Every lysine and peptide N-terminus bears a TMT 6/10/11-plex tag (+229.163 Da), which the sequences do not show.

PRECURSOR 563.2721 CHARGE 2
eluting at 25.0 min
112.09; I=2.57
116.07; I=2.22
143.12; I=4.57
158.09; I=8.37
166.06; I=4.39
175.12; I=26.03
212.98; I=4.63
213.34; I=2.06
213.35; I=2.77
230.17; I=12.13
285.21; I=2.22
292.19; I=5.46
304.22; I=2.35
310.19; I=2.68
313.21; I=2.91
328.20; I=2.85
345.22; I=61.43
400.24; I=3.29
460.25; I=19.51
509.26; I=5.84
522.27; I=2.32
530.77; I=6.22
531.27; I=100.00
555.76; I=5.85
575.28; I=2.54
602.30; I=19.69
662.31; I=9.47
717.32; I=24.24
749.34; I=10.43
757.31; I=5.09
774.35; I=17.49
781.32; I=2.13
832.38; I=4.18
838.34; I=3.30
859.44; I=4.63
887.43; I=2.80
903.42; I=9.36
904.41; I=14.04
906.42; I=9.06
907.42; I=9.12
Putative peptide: M[Oxidation]SSDDGIR - 99%
Mods: oxidation on M1; Chemical formula: C41[13C]4H77N12[15N]O18S; Theoretical neutral mass: 1124.5335 Da; Precursor mass error: -3.4 ppm; Explained intensity: 75%; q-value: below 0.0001; From protein: Syntrophin beta 1 (SNTB1, A0A5F5PNE8); Position in protein: 524-531; Taxon: Equus caballus; Neutral mass: 1124.530 Da
Peaks accounted for:
112.09,immonium R-NH3
158.09,y1-NH3
175.12,y1
230.17,intact tag
328.20,y3-NH3
345.22,y3
400.24,b2-CH4SO
460.25,y4
531.27,parent-CH4SO++
575.28,y5
602.30,b4-CH4SO
662.31,y6
717.32,b5-CH4SO
749.34,y7
774.35,b6-CH4SO
781.32,b5
838.34,b6
887.43,b7-CH4SO

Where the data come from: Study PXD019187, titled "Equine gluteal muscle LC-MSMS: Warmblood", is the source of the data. Sample: Equus caballus. The sample: strain: Warmblood; material: gluteus medius muscle; mixed groups: myofibrillar myopathy and control horses in one TMT10 set; extract: RIPA buffer protein extract, tryptic peptides. Enzyme: trypsin. Recorded on Q Exactive HF.